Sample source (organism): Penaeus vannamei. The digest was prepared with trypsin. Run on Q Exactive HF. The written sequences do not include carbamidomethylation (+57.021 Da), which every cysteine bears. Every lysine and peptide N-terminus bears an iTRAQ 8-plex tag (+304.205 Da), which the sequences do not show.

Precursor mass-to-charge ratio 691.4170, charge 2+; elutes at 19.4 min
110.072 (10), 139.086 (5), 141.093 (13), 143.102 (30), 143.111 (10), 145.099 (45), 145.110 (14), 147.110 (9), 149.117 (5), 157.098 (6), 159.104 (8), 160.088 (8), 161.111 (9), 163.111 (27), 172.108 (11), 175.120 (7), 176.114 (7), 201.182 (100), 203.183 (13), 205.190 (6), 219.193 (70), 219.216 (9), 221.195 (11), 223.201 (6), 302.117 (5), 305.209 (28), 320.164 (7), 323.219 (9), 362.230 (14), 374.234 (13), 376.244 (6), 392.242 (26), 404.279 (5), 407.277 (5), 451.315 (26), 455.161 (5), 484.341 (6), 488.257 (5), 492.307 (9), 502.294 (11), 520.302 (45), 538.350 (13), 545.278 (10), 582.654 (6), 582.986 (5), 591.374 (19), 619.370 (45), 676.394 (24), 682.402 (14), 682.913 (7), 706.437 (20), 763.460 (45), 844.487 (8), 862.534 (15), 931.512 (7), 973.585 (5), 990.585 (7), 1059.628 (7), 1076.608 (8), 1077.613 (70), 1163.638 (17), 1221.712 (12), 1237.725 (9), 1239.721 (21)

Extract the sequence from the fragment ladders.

The precursor sits at m/z 691.4170 with charge 2+, so the neutral mass is 1380.819 Da.

Series: y; read from: C-terminus; start: water plus a proton (19.018):
y1 451.315: +432.297 = K(+304.21)
y2 538.350: +87.035 = S
y4 706.437: +168.087 = a gap that could be A + P
y5 763.460: +57.023 = G
y6 862.534: +99.074 = V
y7 990.585: +128.051 = Q
Final y -> MH+: 391.24 = S with the terminal +304.21

b ions read from the N-terminal end; the starting point is a proton (1.007):
b1 392.242: +391.235 = S with the terminal +304.21
b2 520.302: +128.060 = Q
b3 619.370: +99.068 = V
b4 676.394: +57.024 = G
b6 844.487: +168.093 = a gap that could be A + P
b7 931.512: +87.025 = S
Difference between MH+ less water and the last b ion: 432.30 = K(+304.21)

So far the sequence reads SQVG[168.093]SK, with masses in place of the unread parts.

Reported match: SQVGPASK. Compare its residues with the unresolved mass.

168.093: PA, 168.090 by calculation
The whole peptide comes to 1380.819 Da, against 1380.819 measured.

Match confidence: confident
Ions assigned: 619.37 b3, 763.46 y5, 520.30 b2, 305.21 tag ion, 392.24 b1, 451.32 y1, 676.39 b4, 706.44 y4, 591.37 a3, 862.53 y6, 682.40 precursor-H2O++, 538.35 y2, 502.29 b2-H2O, 492.31 a2, 844.49 b6, 990.59 y7, 931.51 b7